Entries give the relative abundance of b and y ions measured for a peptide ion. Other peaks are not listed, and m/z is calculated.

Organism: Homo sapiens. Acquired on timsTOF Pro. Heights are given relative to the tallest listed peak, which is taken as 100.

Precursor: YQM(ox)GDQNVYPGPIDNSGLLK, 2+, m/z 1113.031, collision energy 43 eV
m/z:746.404 | i:100 | annotation:y7
m/z:952.383 | i:71 | annotation:b8
m/z:517.334 | i:53 | annotation:y5
m/z:1594.684 | i:38 | annotation:b14
m/z:1115.446 | i:34 | annotation:b9
m/z:1013.563 | i:31 | annotation:y10
m/z:611.213 | i:29 | annotation:b5
m/z:430.302 | i:28 | annotation:y4
m/z:1110.615 | i:27 | annotation:y11
m/z:1273.679 | i:12 | annotation:y12

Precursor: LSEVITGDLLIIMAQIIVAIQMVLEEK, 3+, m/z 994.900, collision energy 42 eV
m/z:330.166 | i:100 | annotation:b3
m/z:876.450 | i:96 | annotation:y7
m/z:429.234 | i:78 | annotation:b4
m/z:405.198 | i:73 | annotation:y3
m/z:617.350 | i:66 | annotation:y5
m/z:542.318 | i:63 | annotation:b5
m/z:700.388 | i:62 | annotation:b7
m/z:636.865 | i:61 | annotation:y11++
m/z:1041.583 | i:60 | annotation:b10
m/z:1154.667 | i:60 | annotation:b11
m/z:518.282 | i:59 | annotation:y4
m/z:643.366 | i:56 | annotation:b6
m/z:1398.791 | i:46 | annotation:b13
m/z:1159.639 | i:45 | annotation:y10
m/z:748.391 | i:43 | annotation:y6
m/z:928.499 | i:43 | annotation:b9
m/z:1060.571 | i:43 | annotation:y9
m/z:971.559 | i:38 | annotation:y17++
m/z:989.534 | i:38 | annotation:y8
m/z:1272.723 | i:26 | annotation:y11

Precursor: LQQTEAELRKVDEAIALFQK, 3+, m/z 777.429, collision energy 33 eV
m/z:422.240 | i:100 | annotation:y3
m/z:806.420 | i:84 | annotation:b14++
m/z:706.381 | i:80 | annotation:b12++
m/z:535.324 | i:75 | annotation:y4
m/z:800.378 | i:72 | annotation:b7
m/z:1092.587 | i:71 | annotation:b19++
m/z:865.994 | i:70 | annotation:y15++
m/z:981.039 | i:63 | annotation:y17++
m/z:567.314 | i:63 | annotation:y10++
m/z:600.299 | i:63 | annotation:b5
m/z:898.481 | i:63 | annotation:b16++
m/z:599.333 | i:57 | annotation:b10++
m/z:370.208 | i:54 | annotation:b3
m/z:1045.068 | i:54 | annotation:y18++
m/z:606.361 | i:54 | annotation:y5
m/z:648.867 | i:54 | annotation:b11++
m/z:930.515 | i:53 | annotation:y16++
m/z:719.445 | i:52 | annotation:y6
m/z:765.954 | i:49 | annotation:y13++
m/z:471.256 | i:44 | annotation:b4
m/z:830.475 | i:44 | annotation:y14++
m/z:242.150 | i:42 | annotation:b2
m/z:460.266 | i:42 | annotation:y8++
m/z:955.023 | i:42 | annotation:b17++
m/z:862.963 | i:38 | annotation:b15++
m/z:1133.620 | i:34 | annotation:y10

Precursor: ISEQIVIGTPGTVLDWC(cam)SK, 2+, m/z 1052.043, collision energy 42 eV
m/z:670.377 | i:100 | annotation:b6
m/z:394.175 | i:97 | annotation:y3
m/z:458.225 | i:84 | annotation:b4
m/z:783.461 | i:81 | annotation:b7
m/z:941.530 | i:77 | annotation:b9
m/z:234.145 | i:76 | annotation:y2
m/z:571.309 | i:72 | annotation:b5
m/z:580.255 | i:54 | annotation:y4
m/z:1008.482 | i:52 | annotation:y8
m/z:330.166 | i:45 | annotation:b3
m/z:1320.625 | i:43 | annotation:y12
m/z:695.282 | i:40 | annotation:y5
m/z:808.366 | i:35 | annotation:y6
m/z:1065.503 | i:28 | annotation:y9
m/z:1162.556 | i:26 | annotation:y10
m/z:1433.709 | i:25 | annotation:y13
m/z:1532.778 | i:25 | annotation:y14
m/z:840.483 | i:21 | annotation:b8
m/z:1263.604 | i:10 | annotation:y11

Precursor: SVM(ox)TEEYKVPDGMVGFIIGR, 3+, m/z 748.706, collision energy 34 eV
m/z:662.398 | i:100 | annotation:y6
m/z:435.191 | i:70 | annotation:b4
m/z:1161.609 | i:68 | annotation:y11
m/z:492.721 | i:65 | annotation:b8++
m/z:694.890 | i:65 | annotation:y13++
m/z:605.377 | i:64 | annotation:y5
m/z:676.806 | i:58 | annotation:b12++
m/z:334.143 | i:52 | annotation:b3
m/z:791.860 | i:51 | annotation:b14++
m/z:446.757 | i:51 | annotation:y8++
m/z:1064.556 | i:51 | annotation:y10
m/z:820.371 | i:45 | annotation:b15++
m/z:345.224 | i:43 | annotation:y3
m/z:856.339 | i:40 | annotation:b7
m/z:761.467 | i:39 | annotation:y7
m/z:581.308 | i:38 | annotation:y11++
m/z:905.464 | i:38 | annotation:y16++
m/z:1029.505 | i:36 | annotation:y18++
m/z:693.276 | i:32 | annotation:b6
m/z:892.507 | i:31 | annotation:y8
m/z:955.988 | i:30 | annotation:y17++
m/z:950.447 | i:28 | annotation:b17++
m/z:458.309 | i:26 | annotation:y4
m/z:564.233 | i:23 | annotation:b5
m/z:1083.503 | i:22 | annotation:b9
m/z:984.434 | i:21 | annotation:b8
m/z:949.529 | i:17 | annotation:y9
m/z:1260.677 | i:16 | annotation:y12
m/z:840.943 | i:15 | annotation:y15++
m/z:1295.582 | i:10 | annotation:b11
m/z:1483.644 | i:9 | annotation:b13

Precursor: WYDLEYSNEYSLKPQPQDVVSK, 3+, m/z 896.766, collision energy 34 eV
m/z:333.213 | i:100 | annotation:y3
m/z:350.150 | i:89 | annotation:b2
m/z:1129.008 | i:82 | annotation:b18++
m/z:997.531 | i:67 | annotation:y9
m/z:663.375 | i:65 | annotation:y12++
m/z:909.965 | i:65 | annotation:y16++
m/z:866.449 | i:61 | annotation:y15++
m/z:1056.018 | i:61 | annotation:y18++
m/z:563.317 | i:58 | annotation:y10++
m/z:991.497 | i:56 | annotation:y17++
m/z:499.269 | i:55 | annotation:y9++
m/z:1251.605 | i:53 | annotation:y21++
m/z:1112.560 | i:52 | annotation:y19++
m/z:870.367 | i:49 | annotation:b6
m/z:707.304 | i:47 | annotation:b5
m/z:432.282 | i:43 | annotation:y4
m/z:619.859 | i:39 | annotation:y11++
m/z:465.177 | i:34 | annotation:b3
m/z:578.261 | i:32 | annotation:b4
m/z:772.420 | i:32 | annotation:y7
m/z:1170.074 | i:31 | annotation:y20++

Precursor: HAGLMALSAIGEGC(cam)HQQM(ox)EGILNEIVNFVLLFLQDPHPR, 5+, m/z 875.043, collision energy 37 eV
m/z:426.723 | i:100 | annotation:b9++
m/z:311.159 | i:97 | annotation:y5++
m/z:483.266 | i:95 | annotation:b10++
m/z:1104.503 | i:85 | annotation:b21++
m/z:954.929 | i:80 | annotation:b18++
m/z:347.689 | i:79 | annotation:b7++
m/z:391.205 | i:78 | annotation:b8++
m/z:1026.057 | i:78 | annotation:y17++
m/z:965.524 | i:76 | annotation:b10
m/z:852.440 | i:71 | annotation:b9
m/z:1161.045 | i:70 | annotation:b22++
m/z:694.370 | i:68 | annotation:b7
m/z:1082.599 | i:67 | annotation:y18++
m/z:506.283 | i:66 | annotation:y4
m/z:1047.961 | i:64 | annotation:b20++
m/z:781.403 | i:62 | annotation:b8
m/z:618.348 | i:60 | annotation:y10++
m/z:969.036 | i:60 | annotation:y16++
m/z:749.369 | i:59 | annotation:y6
m/z:741.417 | i:56 | annotation:y12++
m/z:847.972 | i:55 | annotation:y14++
m/z:621.310 | i:54 | annotation:y5
m/z:904.515 | i:49 | annotation:y15++
m/z:1167.652 | i:47 | annotation:y20++
m/z:798.438 | i:46 | annotation:y13++
m/z:1019.451 | i:45 | annotation:b19++
m/z:817.382 | i:42 | annotation:b16++
m/z:510.249 | i:41 | annotation:b5
m/z:753.353 | i:41 | annotation:b15++
m/z:581.286 | i:40 | annotation:b6
m/z:1334.758 | i:39 | annotation:y11
m/z:1139.141 | i:35 | annotation:y19++
m/z:1235.690 | i:35 | annotation:y10
m/z:1009.521 | i:34 | annotation:y8
m/z:862.453 | i:33 | annotation:y7
m/z:1122.605 | i:33 | annotation:y9
m/z:1208.609 | i:27 | annotation:b13